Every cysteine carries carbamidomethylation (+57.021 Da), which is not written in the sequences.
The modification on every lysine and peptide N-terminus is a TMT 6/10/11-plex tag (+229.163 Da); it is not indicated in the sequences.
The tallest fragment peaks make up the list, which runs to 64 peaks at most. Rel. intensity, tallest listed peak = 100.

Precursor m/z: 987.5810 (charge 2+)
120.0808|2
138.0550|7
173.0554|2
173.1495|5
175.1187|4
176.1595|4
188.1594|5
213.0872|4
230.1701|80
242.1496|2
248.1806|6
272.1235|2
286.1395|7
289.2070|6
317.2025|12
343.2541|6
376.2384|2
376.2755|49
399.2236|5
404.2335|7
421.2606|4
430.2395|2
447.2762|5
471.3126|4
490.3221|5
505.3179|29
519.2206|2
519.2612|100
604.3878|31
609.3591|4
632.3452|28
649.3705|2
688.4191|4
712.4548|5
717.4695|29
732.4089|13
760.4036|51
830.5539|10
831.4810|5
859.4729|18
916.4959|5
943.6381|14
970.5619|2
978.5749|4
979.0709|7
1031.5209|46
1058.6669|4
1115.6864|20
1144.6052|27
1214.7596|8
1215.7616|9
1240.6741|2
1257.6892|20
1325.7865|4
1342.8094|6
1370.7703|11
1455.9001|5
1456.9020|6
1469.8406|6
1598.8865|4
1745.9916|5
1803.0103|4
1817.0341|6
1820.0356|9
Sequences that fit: {"SSDIQVGDLIIVEK": "99%"}
Calculated monoisotopic mass: 1973.1451 Da
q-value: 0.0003
Source protein: Probable phospholipid-transporting ATPase IIB (ATP9B, O43861)
Neutral mass: 1973.147 Da
Order not fixed by the main ion series: none
Interpreted peaks: 173.0554 is internal GD, 230.1701 is whole tag, 242.1496 is internal IQ, 272.1235 is internal VGD, 286.1395 is internal GDL, 289.2070 is a1, 317.2025 is b1, 376.2384 is a2, 376.2755 is y1, 399.2236 is internal GDLI, 404.2335 is b2, 505.3179 is y2, 519.2612 is b3, 604.3878 is y3, 632.3452 is b4, 717.4695 is y4, 732.4089 is a5, 760.4036 is b5, 830.5539 is y5, 831.4810 is a6, 859.4729 is b6, 916.4959 is b7, 943.6381 is y6, 978.5749 is parent-H2O²⁺, 979.0709 is parent-NH3²⁺, 1031.5209 is b8, 1058.6669 is y7, 1115.6864 is y8, 1144.6052 is b9, 1214.7596 is y9, 1215.7616 is y9 13C, 1257.6892 is b10, 1325.7865 is y10-NH3, 1342.8094 is y10, 1370.7703 is b11, 1455.9001 is y11, 1456.9020 is y11 13C, 1469.8406 is b12, 1598.8865 is b13

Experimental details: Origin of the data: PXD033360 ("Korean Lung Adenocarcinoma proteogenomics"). Source species: Homo sapiens. Protease: trypsin. The spectra come from Q Exactive, and fragmentation was by HCD.